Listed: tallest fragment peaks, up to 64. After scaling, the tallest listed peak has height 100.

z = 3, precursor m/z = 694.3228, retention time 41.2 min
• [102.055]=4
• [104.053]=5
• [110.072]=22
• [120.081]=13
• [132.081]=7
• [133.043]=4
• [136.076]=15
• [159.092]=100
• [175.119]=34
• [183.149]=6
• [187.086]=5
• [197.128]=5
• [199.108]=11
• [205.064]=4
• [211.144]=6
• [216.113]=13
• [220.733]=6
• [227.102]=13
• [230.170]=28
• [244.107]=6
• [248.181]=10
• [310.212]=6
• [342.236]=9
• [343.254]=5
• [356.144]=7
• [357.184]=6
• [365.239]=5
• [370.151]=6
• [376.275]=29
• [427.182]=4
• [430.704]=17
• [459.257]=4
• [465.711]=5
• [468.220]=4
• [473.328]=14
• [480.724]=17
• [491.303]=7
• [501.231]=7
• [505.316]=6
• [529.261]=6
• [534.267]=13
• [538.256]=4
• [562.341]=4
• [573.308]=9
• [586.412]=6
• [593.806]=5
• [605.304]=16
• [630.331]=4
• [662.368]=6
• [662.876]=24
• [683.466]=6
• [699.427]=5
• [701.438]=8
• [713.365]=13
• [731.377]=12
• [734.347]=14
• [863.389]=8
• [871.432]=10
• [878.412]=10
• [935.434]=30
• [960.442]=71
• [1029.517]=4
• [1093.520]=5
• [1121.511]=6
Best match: (+229.16)-LDDGTM(+15.99)GWPEEAPFDR
Estimated confidence: confident, 99%
Runners-up: none in contention
Modified residues: a TMT 6/10/11-plex tag on the N-terminus and oxidation on M6 | Elemental formula: C88[13C]4H134N21[15N]O31S | Share of listed intensity explained: 63% | Source protein: Protein-L-isoaspartate O-methyltransferase (pcm, A0ABX6NDH7) | Species: Oceanidesulfovibrio marinus | Observed mass: 2079.947 Da
Ion assignments:
  159.092 W immonium
  960.442 y8
  175.119 y1
  935.434 b7
  230.170 intact tag
  480.724 y8++
  605.304 y5
  734.347 y6
  227.102 int PE
  216.113 int GW-CO
  534.267 y4
  713.365 b5-H2O
  120.081 F immonium
  731.377 b5
  199.108 int PE-CO
  878.412 b6
  871.432 b7-CH4SO
  573.308 b3
  863.389 y7
  356.144 int PEE
  244.107 int GW
  1121.511 b8
  104.053 M immonium
  343.254 b1
  1093.520 a8
  102.055 E immonium
  205.064 int M(+15.99)G
  630.331 b4
  427.182 int PEEA

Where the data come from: This sample is of Oceanidesulfovibrio marinus origin. Conditions of this sample: run type: fraction series; strain: CS1; material: cells. Enzymatic digestion was performed using trypsin. Fragmentation by HCD; spectra measured on Q Exactive Plus.